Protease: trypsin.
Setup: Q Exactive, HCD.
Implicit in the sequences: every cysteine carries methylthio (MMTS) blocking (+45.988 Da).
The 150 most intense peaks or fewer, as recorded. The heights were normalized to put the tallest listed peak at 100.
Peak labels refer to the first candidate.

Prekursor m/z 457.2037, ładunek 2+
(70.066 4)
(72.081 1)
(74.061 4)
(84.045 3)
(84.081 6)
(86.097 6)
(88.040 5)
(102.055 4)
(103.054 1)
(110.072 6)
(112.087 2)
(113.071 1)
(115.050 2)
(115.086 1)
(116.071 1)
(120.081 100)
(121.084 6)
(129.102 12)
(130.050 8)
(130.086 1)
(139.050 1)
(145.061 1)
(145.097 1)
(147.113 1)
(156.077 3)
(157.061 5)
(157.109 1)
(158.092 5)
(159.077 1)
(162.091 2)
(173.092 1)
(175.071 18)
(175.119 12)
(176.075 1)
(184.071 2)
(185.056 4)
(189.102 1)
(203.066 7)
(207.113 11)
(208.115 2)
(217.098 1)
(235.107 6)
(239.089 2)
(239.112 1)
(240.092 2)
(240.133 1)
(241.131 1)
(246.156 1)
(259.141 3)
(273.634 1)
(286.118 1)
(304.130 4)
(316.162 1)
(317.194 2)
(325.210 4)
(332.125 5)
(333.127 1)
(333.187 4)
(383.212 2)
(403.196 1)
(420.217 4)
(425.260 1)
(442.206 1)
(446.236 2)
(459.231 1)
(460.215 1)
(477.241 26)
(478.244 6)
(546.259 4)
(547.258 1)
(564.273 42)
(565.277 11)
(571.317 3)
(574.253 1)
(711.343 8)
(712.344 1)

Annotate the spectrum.
175.12 [y(1)], 333.19 [y(3)], 420.22 [y(4)], 477.24 [y(5)], 564.27 [y(6)], 711.34 [y(7)], 203.07 [b(2)], 157.11 [y(1)-H2O], 158.09 [y(1)-NH3], 259.14 [y(2)-NH3], 316.16 [y(3)-NH3], 403.20 [y(4)-NH3], 459.23 [y(5)-H2O], 460.22 [y(5)-NH3], 546.26 [y(6)-H2O], 273.63 [y(6)-H2O 2+], 185.06 [b(2)-H2O], 332.13 [b(3)-H2O], 88.04 [a(1)], 175.07 [a(2)], 145.06 [SG internal], 159.08 [GT internal], 207.11 [SF-CO internal], 217.10 [SF-H2O internal], 235.11 [SF internal], 74.06 [immonium T], 112.09 [immonium R-NH3], 120.08 [immonium F], 121.08 [immonium F iso1], 176.08 [a(2) iso1], 208.12 [SF-CO internal iso1], 333.13 [b(3)-H2O iso1], 478.24 [y(5) iso1], 547.26 [y(6)-H2O iso1], 565.28 [y(6) iso1], 712.34 [y(7) iso1]

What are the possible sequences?
#1 DSFSGSGTR (near certain)

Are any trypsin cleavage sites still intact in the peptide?
No, none.

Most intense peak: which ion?
The annotation at m/z 120.081 is immonium F, which stands for the immonium ion of phenylalanine.

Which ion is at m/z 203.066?
What appears at m/z 203.066 is b(2), namely the first 2 residues (DS), charge 1+.

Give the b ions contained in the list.
b2.